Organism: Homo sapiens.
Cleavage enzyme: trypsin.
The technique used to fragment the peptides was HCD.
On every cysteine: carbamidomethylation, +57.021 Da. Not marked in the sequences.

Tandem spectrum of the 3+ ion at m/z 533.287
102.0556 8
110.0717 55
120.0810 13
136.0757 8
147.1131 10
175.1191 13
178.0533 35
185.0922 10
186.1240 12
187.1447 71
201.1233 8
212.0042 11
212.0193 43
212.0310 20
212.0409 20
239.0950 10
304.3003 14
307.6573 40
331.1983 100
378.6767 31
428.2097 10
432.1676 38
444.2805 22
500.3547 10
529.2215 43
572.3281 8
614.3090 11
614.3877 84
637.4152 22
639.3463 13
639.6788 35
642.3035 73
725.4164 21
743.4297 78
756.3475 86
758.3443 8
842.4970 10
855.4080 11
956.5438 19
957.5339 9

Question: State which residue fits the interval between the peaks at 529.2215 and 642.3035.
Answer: The gap comes to 113.0820. The residue that fits is leucine or isoleucine (L/I), residue mass 113.0841.

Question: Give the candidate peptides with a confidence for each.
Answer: CRDPINVEGLLPSK (99%)

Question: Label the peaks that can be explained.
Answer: [(102.0556, "E immonium"), (147.1131, "y1"), (185.0922, "int(PS)"), (331.1983, "y3"), (378.6767, "b6++"), (428.2097, "b7++"), (432.1676, "b3"), (444.2805, "y4"), (529.2215, "b4"), (614.3090, "a5"), (614.3877, "y6"), (642.3035, "b5"), (725.4164, "y7-H2O"), (743.4297, "y7"), (756.3475, "b6"), (842.4970, "y8"), (855.4080, "b7"), (956.5438, "y9")]